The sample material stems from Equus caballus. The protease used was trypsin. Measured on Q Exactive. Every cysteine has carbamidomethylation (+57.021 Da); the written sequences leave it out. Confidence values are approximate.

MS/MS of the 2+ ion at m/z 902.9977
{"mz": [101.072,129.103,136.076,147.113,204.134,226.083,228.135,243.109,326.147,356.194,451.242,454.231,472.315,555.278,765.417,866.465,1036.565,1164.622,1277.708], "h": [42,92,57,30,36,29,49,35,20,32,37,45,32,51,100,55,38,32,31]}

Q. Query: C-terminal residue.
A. Lysine (K)

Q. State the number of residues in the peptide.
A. 17 residues in total.

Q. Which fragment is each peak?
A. 101.072 is imm(Q), 129.103 is y1-H2O, 136.076 is imm(Y), 147.113 is y1, 204.134 is y2, 228.135 is b2, 243.109 is internal NQ, 356.194 is b3, 454.231 is y4, 555.278 is y5, 765.417 is y7, 866.465 is y8, 1036.565 is y10, 1164.622 is y11, 1277.708 is y12

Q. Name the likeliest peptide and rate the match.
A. LNQTALQAVTPITSYGK - 99%

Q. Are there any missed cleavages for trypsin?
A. There are none.

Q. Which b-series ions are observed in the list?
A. b2 and b3.

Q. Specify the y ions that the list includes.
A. y1, y2, y4, y5, y7, y8, y10, y11 and y12.